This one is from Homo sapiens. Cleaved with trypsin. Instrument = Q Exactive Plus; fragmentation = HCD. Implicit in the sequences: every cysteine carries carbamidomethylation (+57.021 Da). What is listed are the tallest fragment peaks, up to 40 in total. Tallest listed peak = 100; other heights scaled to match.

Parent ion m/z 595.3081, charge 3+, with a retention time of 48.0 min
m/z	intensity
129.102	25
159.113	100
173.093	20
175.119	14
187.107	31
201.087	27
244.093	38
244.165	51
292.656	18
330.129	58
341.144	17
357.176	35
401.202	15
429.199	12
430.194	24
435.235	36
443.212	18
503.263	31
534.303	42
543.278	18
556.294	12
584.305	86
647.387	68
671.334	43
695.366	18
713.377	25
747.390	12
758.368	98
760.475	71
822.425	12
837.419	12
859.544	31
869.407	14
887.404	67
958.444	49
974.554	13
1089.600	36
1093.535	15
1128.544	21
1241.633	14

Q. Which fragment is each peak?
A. 244.165 (y2) | 584.305 (y5) | 292.656 (y5 2+) | 671.334 (y6) | 758.368 (y7) | 887.404 (y8) | 958.444 (y9) | 1128.544 (y11) | 1241.633 (y12) | 187.107 (b2) | 430.194 (b4) | 543.278 (b5) | 713.377 (b7) | 129.102 (y1-H2O) | 869.407 (y8-H2O) | 695.366 (b7-H2O) | 159.113 (a2) | 173.093 (int(AE-CO)) | 201.087 (int(AE)) | 244.093 (int(NE)) | 341.144 (int(PNE)) | 357.176 (int(NEI)) | 401.202 (int(LAES))

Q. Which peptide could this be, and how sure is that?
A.
1. SVNEILGLAESSPNEPK (prob. 0.99)

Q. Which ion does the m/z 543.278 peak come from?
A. m/z 543.278, ion b5, the first 5 residues (SVNEI), charge 1+.

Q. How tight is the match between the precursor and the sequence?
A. With a calculated m/z of 595.3073, the error comes to +1.4 ppm.

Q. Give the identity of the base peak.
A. Ion: a2. m/z: 159.113. Corresponds to the first 2 residues (SV), charge 1+, minus CO.

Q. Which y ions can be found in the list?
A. y2, y5, y6, y7, y8, y9, y11 and y12.